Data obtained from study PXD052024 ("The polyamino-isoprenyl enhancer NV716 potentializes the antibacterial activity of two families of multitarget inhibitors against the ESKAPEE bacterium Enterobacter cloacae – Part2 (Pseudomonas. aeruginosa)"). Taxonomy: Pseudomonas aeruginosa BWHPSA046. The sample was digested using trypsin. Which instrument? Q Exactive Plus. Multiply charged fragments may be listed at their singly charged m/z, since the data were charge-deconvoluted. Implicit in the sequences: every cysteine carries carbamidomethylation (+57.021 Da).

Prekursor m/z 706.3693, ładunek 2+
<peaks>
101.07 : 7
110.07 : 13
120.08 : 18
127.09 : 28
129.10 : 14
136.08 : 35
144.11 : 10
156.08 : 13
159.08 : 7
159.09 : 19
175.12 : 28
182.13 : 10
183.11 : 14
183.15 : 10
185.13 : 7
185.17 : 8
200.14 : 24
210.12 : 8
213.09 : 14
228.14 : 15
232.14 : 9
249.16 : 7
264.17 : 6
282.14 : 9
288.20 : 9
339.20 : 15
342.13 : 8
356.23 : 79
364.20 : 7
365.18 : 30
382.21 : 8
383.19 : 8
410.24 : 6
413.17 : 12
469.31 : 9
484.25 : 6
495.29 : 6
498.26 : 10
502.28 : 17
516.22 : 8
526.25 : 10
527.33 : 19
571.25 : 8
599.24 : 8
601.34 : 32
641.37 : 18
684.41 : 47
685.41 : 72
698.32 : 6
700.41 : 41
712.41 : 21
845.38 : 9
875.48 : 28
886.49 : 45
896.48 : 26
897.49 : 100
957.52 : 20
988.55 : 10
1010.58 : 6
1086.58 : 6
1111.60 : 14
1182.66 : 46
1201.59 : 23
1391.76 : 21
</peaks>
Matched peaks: {"imm. W": 159.09, "y1": 175.12, "a2": 183.15, "y2": 232.14, "internal PDE": 342.13, "internal PDEA": 413.17, "a5": 498.26, "y5": 502.28, "b5": 526.25, "internal PDEAW": 599.24, "y6": 601.34, "internal PDEAWV": 698.32, "y7": 700.41, "y8": 886.49, "y9": 957.52, "y10": 1086.58, "y11": 1201.59}
Suggested sequence: LPDEAWVVGNVGR (prob. 0.99)
Formula: C63H98N18O19 | Theoretical neutral mass: 1410.7256 Da | Cleavages seen: 9 of 12 | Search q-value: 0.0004 | Neutral mass: 1410.724 Da | Residues whose order the peaks leave open: L1-P2, G9-V11